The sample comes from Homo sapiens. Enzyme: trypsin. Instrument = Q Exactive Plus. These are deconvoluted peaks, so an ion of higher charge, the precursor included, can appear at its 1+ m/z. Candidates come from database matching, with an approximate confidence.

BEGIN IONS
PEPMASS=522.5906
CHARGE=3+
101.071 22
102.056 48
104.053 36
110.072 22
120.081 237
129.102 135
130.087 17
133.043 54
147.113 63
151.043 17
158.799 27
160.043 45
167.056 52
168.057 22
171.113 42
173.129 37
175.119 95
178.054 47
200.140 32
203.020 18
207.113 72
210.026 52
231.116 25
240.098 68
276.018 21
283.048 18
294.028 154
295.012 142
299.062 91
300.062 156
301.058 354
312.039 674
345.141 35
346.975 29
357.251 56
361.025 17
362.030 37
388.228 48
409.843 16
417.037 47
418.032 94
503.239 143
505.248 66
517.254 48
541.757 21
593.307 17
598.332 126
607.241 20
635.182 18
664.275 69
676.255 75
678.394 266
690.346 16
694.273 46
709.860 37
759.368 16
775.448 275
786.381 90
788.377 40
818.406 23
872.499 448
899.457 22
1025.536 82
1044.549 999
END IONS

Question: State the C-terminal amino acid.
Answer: K = lysine.

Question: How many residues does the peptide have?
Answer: Peptide length = 14 residues.

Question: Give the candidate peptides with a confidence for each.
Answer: FSEQDSPPPSHPLK (secure)

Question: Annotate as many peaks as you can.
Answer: y1 at 147.113, y3 at 357.251, y6 at 678.394, y7 at 775.448, y7++ at 388.228, y8 at 872.499, b5 at 607.241, b6 at 694.273, y1-H2O at 129.102, y1-NH3 at 130.087, b6-H2O at 676.255, a2 at 207.113, internal SEQ at 345.141, Q immonium at 101.071, E immonium at 102.056, H immonium at 110.072, F immonium at 120.081

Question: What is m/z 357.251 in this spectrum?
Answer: The m/z 357.251 peak is y3, meaning the last 3 residues (PLK), charge 1+.

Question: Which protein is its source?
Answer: Ubiquitin carboxyl-terminal hydrolase 20 (USP20, Q9Y2K6), residues 107 to 120.